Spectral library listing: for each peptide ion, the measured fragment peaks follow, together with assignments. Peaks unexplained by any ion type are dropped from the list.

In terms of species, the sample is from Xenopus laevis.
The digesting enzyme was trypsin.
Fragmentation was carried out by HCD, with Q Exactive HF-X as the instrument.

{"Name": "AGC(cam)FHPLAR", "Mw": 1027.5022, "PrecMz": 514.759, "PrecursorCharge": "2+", "peakList": [[101.071,68,"a2+"],[110.071,565,"Imm-H"],[112.087,47,"Imm-R-NH3"],[120.081,153,"Imm-F"],[129.066,50,"b2+"],[133.043,249,"Imm-C(cam)"],[158.092,46,"y1-NH3+"],[175.119,337,"y1+"],[218.059,36,"int GC(cam)"],[246.156,60,"y2+"],[261.102,77,"a3+"],[285.134,65,"int FH"],[289.096,247,"b3+"],[297.179,117,"y5++"],[359.237,41,"y3+"],[439.266,86,"y4-NH3+"],[456.292,1000,"y4+"],[479.238,132,"y8++"],[545.228,186,"a5+"],[573.222,90,"b5+"],[593.351,341,"y5+"],[740.416,154,"y6+"],[900.447,51,"y7+"]]}
Confidence in the match: 0.99

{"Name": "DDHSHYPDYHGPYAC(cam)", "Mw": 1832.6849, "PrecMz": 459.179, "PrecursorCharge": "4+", "peakList": [[110.071,356,"Imm-H"],[133.043,317,"Imm-C(cam)"],[136.076,1000,"Imm-Y"],[179.048,450,"y1+"],[368.119,49,"b3+"],[378.139,62,"b6++"],[423.165,61,"b10+++"],[442.170,58,"b11+++"],[442.504,75,"b11+++ isotope"],[455.151,68,"b4+"],[484.182,47,"b8++"],[564.218,80,"a5+"],[570.229,79,"int PDYHG"],[574.200,90,"b5-H2O+"],[592.211,196,"b5+"],[634.243,56,"b10++"],[662.752,205,"b11++"],[755.273,85,"b6+"],[1130.421,51,"b9+"]]}
Confidence in the match: 0.99

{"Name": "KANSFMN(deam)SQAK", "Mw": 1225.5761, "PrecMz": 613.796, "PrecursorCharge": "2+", "peakList": [[101.071,140,"Imm-Q"],[101.108,123,"a1+"],[129.102,1000,"y1-H2O+"],[130.086,192,"y1-NH3+"],[147.113,328,"y1+"],[183.113,59,"b2-NH3+"],[200.140,154,"b2+"],[207.113,379,"int SF-CO"],[216.098,53,"int SQ"],[218.150,244,"y2+"],[235.108,234,"int SF"],[297.156,74,"b3-NH3+"],[314.182,57,"b3+"],[328.198,55,"y3-H2O+"],[329.182,54,"y3-NH3+"],[346.208,72,"y3+"],[433.241,431,"y4+"],[548.268,305,"y5+"],[604.789,74,"precursor-H2O++"],[605.285,218,"precursor-NH3++"],[794.351,134,"b7+"],[826.376,158,"y7+"],[881.383,60,"b8+"],[913.407,144,"y8+"],[1009.443,77,"b9+"],[1010.426,74,"y9-NH3+"],[1027.452,276,"y9+"],[1080.473,85,"b10+"],[1098.489,323,"y10+"]]}
Confidence in the match: 0.99

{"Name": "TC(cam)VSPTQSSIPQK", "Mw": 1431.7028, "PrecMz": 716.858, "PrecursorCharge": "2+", "peakList": [[129.102,124,"y1-H2O+"],[147.112,105,"y1+"],[234.091,169,"a2+"],[258.143,97,"y2-NH3+"],[262.085,1000,"b2+"],[327.165,66,"int PTQ"],[361.153,243,"b3+"],[372.223,794,"y3+"],[414.196,94,"int SPTQ"],[430.173,67,"b4-H2O+"],[448.186,77,"b4+"],[485.306,62,"y4+"],[501.227,59,"int PTQSS"],[614.310,64,"int PTQSSI"],[659.367,65,"y6+"],[888.472,61,"y8+"],[985.532,382,"y9+"],[1072.563,304,"y10+"],[1171.623,134,"y11+"]]}
Confidence in the match: 0.99

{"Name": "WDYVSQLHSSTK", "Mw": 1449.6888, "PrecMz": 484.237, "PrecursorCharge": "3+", "peakList": [[101.071,204,"Imm-Q"],[110.072,363,"Imm-H"],[129.102,498,"y1-H2O+"],[130.086,187,"y1-NH3+"],[136.076,1000,"Imm-Y"],[147.113,336,"y1+"],[159.092,854,"Imm-W"],[280.145,75,"y5++"],[302.113,68,"b2+"],[422.225,187,"y4+"],[444.233,210,"y8++"],[493.766,112,"y9++"],[559.284,320,"y5+"],[575.299,79,"y10++"],[672.369,222,"y6+"],[800.424,70,"y7+"],[887.457,427,"y8+"],[986.526,97,"y9+"]]}
Confidence in the match: 0.99